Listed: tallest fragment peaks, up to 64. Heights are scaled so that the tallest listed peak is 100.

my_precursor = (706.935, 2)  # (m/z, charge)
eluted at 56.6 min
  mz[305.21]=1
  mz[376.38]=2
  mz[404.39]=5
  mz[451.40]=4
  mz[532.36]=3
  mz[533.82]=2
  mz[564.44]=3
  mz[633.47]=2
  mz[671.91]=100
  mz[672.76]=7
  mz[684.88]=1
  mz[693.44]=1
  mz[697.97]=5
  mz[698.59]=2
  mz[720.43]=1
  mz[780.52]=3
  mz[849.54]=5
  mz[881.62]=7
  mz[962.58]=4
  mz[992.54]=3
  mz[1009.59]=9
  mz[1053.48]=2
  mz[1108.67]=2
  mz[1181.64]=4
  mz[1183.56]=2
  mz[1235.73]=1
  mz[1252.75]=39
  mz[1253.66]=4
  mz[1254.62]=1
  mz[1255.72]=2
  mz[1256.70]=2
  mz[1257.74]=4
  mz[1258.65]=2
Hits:
1. (tmtpro)-VQTSELK(tmtpro) [99%]
Elemental formula: C50[13C]14H111N11[15N]4O19
Cleavages seen: 6 of 6
Neutral mass: 1411.855 Da
Peptide ends: one end was not made by the enzyme
Annotated peaks: 451.40 y1; 564.44 y2; 693.44 y3; 780.52 y4; 881.62 y5; 1009.59 y6; 404.39 b1; 532.36 b2; 633.47 b3; 720.43 b4; 849.54 b5; 962.58 b6; 992.54 y6-NH3; 376.38 a1; 697.97 precursor-H2O++

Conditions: The sample was sourced from Mus musculus. Sample details: material: retina; mixed conditions: nine mouse strains at 4, 12 and 18 months, both sexes, plus pooled carrier channel. Digestion was done with trypsin. Measured on Orbitrap Eclipse (CID). Expect fragment mass errors of up to 0.5 m/z.